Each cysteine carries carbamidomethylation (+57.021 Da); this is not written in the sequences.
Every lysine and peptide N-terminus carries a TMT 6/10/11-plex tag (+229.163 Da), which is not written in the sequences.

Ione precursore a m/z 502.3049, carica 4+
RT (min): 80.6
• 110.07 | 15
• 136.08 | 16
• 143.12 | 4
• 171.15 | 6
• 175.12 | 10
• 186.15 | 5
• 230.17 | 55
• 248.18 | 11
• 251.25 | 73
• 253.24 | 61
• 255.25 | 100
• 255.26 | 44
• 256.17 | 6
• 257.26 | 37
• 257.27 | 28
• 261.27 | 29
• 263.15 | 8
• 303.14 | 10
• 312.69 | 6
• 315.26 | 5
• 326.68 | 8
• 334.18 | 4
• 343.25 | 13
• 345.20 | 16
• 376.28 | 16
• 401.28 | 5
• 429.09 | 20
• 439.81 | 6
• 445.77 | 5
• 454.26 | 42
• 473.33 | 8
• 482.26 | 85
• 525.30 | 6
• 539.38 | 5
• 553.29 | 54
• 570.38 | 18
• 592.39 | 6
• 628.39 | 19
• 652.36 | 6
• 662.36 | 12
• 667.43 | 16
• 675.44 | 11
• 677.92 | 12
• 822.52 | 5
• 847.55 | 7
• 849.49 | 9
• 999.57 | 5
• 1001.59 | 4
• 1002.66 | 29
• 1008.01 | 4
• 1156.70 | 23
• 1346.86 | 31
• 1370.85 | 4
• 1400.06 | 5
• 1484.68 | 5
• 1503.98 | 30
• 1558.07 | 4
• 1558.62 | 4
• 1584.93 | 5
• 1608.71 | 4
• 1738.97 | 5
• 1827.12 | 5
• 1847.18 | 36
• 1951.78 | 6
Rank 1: DHAVVVGIYRPPPK
How sure: 0.99
Other candidates: none
Mods: only the fixed ones
Error: +1.3 ppm
Matched intensity: 37%
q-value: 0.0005
Protein match: rRNA 2'-O-methyltransferase fibrillarin (A0A3Q2D3R7)
Location: 299-312
Organism: Cyprinodon variegatus
Neutral mass: 2005.190 Da
Peak assignments:
• 110.07 | 15 immonium H
• 136.08 | 16 immonium Y
• 143.12 | 4 unassigned
• 171.15 | 6 unassigned
• 175.12 | 10 unassigned
• 186.15 | 5 unassigned
• 230.17 | 55 whole tag
• 248.18 | 11 unassigned
• 251.25 | 73 unassigned
• 253.24 | 61 unassigned
• 255.25 | 100 unassigned
• 255.26 | 44 unassigned
• 256.17 | 6 int VVG
• 257.26 | 37 unassigned
• 257.27 | 28 unassigned
• 261.27 | 29 unassigned
• 263.15 | 8 unassigned
• 303.14 | 10 unassigned
• 312.69 | 6 unassigned
• 315.26 | 5 unassigned
• 326.68 | 8 b4^2
• 334.18 | 4 int GIY
• 343.25 | 13 unassigned
• 345.20 | 16 b1
• 376.28 | 16 y1
• 401.28 | 5 unassigned
• 429.09 | 20 unassigned
• 439.81 | 6 unassigned
• 445.77 | 5 unassigned
• 454.26 | 42 b7^2
• 473.33 | 8 y2
• 482.26 | 85 b2
• 525.30 | 6 a3
• 539.38 | 5 unassigned
• 553.29 | 54 b3
• 570.38 | 18 y3
• 592.39 | 6 unassigned
• 628.39 | 19 y9^2
• 652.36 | 6 b4
• 662.36 | 12 unassigned
• 667.43 | 16 y4
• 675.44 | 11 unassigned
• 677.92 | 12 y10^2
• 822.52 | 5 unassigned
• 847.55 | 7 unassigned
• 849.49 | 9 unassigned
• 999.57 | 5 unassigned
• 1001.59 | 4 unassigned
• 1002.66 | 29 unassigned
• 1008.01 | 4 unassigned
• 1156.70 | 23 y8
• 1346.86 | 31 unassigned
• 1370.85 | 4 unassigned
• 1400.06 | 5 unassigned
• 1484.68 | 5 unassigned
• 1503.98 | 30 unassigned
• 1558.07 | 4 unassigned
• 1558.62 | 4 unassigned
• 1584.93 | 5 unassigned
• 1608.71 | 4 unassigned
• 1738.97 | 5 unassigned
• 1827.12 | 5 unassigned
• 1847.18 | 36 unassigned
• 1951.78 | 6 unassigned

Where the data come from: Sample source (organism): Cyprinodon variegatus. Sample conditions: run type: fraction series; material: liver; sex: male; TMT mix: 5 ethinyl estradiol 100 ng/L pools and 5 solvent control (DMSO) pools; time: 7 days exposure. Proteins were proteolysed with trypsin. The experiment used LTQ Orbitrap Elite as its mass spectrometer.